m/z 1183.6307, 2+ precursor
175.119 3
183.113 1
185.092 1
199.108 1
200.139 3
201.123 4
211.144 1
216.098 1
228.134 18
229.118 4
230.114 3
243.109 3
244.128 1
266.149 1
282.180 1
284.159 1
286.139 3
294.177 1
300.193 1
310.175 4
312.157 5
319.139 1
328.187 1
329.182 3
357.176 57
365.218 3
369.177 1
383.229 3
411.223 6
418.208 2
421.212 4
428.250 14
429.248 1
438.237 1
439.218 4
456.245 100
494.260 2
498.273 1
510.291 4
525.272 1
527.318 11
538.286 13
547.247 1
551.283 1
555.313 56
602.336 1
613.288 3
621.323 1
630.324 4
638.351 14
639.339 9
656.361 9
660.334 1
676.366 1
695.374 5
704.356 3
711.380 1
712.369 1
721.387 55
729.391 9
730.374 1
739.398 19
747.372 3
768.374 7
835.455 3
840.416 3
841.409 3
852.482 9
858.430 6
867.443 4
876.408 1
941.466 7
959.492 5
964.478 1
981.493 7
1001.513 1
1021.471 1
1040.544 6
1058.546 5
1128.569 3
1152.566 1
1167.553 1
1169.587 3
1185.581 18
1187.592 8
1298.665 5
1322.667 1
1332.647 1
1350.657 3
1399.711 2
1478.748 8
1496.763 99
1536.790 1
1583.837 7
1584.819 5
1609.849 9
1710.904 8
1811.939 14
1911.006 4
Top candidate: (cam)-LGEVVTTIPTIGFNVETVEYK - moderate, 75%; anything else - very weak, 25%
Explained peaks:
183.113: internal VT-H2O
199.108: internal PT
200.139: a2+
201.123: internal VT
211.144: internal IP
228.134: b2+
229.118: internal EV
282.180: internal VVT-H2O
286.139: internal GEV
300.193: internal VVT
310.175: y2+
319.139: internal GFN
328.187: internal EVV
329.182: a3+
357.176: b3+
418.208: internal GFNV
421.212: y3-H2O+
428.250: a4+
438.237: b4-H2O+
439.218: y3+
456.245: b4+
527.318: a5+
538.286: y4+
555.313: b5+
621.323: y5-H2O+
630.324: internal PTIGFN
638.351: b6-H2O+
639.339: y5+
656.361: b6+
739.398: b7-H2O+
768.374: y6+
852.482: b8-H2O+
867.443: y7+
981.493: y8+
1128.569: y9+
1167.553: y10-H2O+
1185.581: y10+
1298.665: y11+
1399.711: y12+
1478.748: y13-H2O+
1496.763: y13+
1609.849: y14+
1710.904: y15+
1811.939: y16+
1911.006: y17+

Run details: Sampled organism(s): Phaeodactylum tricornutum. The enzyme used for digestion was trypsin. Instrument of acquisition: Q Exactive Plus.